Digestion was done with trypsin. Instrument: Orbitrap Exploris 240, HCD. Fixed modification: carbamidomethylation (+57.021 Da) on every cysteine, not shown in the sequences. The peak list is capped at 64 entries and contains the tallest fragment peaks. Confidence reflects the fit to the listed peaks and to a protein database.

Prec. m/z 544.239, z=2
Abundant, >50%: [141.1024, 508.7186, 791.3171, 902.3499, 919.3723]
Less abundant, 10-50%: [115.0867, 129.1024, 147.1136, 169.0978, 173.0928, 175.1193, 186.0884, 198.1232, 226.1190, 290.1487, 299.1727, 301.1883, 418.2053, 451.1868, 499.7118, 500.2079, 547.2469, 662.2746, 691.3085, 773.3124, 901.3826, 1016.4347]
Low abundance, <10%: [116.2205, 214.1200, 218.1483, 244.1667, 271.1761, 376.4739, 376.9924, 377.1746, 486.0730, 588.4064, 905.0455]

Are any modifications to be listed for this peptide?
None.

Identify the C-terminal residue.
Arginine, written R.

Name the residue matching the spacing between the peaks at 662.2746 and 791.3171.
Peak-to-peak difference 129.0425; matches glutamate (E), residue mass 129.0426.

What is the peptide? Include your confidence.
APQEDEQDR - 0.99

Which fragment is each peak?
141.1024 = a(2); 169.0978 = b(2); 175.1193 = y(1); 198.1232 = PQ-CO internal; 226.1190 = PQ internal; 290.1487 = y(2); 418.2053 = y(3); 451.1868 = y(7)-H2O++; 499.7118 = y(8)-H2O++; 500.2079 = y(8)-NH3++; 508.7186 = y(8)++; 547.2469 = y(4); 662.2746 = y(5); 773.3124 = y(6)-H2O; 791.3171 = y(6); 902.3499 = y(7)-NH3; 919.3723 = y(7); 1016.4347 = y(8)

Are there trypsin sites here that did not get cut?
Count: 0.

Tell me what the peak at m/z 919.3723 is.
The ion y(7) gives the peak at m/z 919.3723; it corresponds to the last 7 residues (QEDEQDR), charge 1+.

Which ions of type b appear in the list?
b2.

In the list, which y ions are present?
y1, y2, y3, y4, y5, y6, y7 and y8.